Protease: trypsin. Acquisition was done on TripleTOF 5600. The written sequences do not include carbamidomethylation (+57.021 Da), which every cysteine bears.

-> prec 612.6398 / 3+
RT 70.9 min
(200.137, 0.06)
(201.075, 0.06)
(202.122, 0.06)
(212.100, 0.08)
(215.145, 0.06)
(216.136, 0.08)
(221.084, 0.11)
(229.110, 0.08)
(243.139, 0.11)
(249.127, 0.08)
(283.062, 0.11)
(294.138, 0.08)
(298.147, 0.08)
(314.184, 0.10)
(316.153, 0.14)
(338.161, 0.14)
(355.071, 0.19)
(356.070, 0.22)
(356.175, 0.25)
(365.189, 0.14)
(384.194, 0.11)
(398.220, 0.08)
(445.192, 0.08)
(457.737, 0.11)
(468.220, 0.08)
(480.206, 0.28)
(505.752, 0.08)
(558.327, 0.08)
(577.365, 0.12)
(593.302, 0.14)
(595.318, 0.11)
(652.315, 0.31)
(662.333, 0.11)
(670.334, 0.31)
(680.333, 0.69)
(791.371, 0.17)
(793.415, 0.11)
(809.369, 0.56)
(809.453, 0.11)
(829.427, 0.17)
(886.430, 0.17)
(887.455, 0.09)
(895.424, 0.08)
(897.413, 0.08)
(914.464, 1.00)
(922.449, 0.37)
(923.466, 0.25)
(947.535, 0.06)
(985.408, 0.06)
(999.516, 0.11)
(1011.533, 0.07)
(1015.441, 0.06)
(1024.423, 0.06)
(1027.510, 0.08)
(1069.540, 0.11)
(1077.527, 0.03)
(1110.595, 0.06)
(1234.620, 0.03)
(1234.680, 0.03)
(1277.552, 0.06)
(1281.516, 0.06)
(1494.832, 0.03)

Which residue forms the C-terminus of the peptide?
It is lysine (K).

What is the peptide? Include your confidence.
AFHINSPFLESIDMSK
Posterior probability: 0.99

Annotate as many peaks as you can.
365.189 (y3), 480.206 (y4), 593.302 (y5), 680.333 (y6), 809.369 (y7), 922.449 (y8), 1069.540 (y9), 356.175 (b3), 670.334 (b6), 384.194 (b7++), 914.464 (b8), 457.737 (b8++), 216.136 (y2-H2O), 662.333 (y6-H2O), 791.371 (y7-H2O), 338.161 (b3-H2O), 652.315 (b6-H2O), 897.413 (b8-NH3), 505.752 (b9-NH3++), 316.153 (internal-SID), 398.220 (internal-FHI)

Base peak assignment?
The signal at m/z 914.464 is annotated b8: the first 8 residues (AFHINSPF), charge 1+.

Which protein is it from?
L-serine ammonia-lyase (sdsl, A0A060W772), residues 6 to 21.

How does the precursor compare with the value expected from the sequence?
Calculated m/z: 612.6381; error: +2.8 ppm.

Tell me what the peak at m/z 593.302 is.
The peak at m/z 593.302 is y5: the last 5 residues (IDMSK), charge 1+.